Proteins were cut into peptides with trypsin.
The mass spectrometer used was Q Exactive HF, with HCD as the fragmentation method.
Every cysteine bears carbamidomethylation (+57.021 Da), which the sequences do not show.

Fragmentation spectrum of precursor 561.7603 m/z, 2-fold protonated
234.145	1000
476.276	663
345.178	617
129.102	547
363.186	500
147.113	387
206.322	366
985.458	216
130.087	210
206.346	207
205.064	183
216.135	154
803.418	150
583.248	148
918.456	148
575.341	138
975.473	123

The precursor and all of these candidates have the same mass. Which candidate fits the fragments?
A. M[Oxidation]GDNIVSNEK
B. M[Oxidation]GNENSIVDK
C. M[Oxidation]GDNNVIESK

Selected: C, M[Oxidation]GDNNVIESK. Series b and y, matched ions: 5 for A, 4 for B and 9 for C.

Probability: 0.99
Peak annotations: 129.102 [y1-H2O], 130.087 [y1-NH3], 147.113 [y1], 205.064 [b2], 216.135 [y2-H2O], 234.145 [y2], 345.178 [y3-H2O], 363.186 [y3], 476.276 [y4], 575.341 [y5], 583.248 [b6-CH4SO], 803.418 [y7], 918.456 [y8], 975.473 [y9]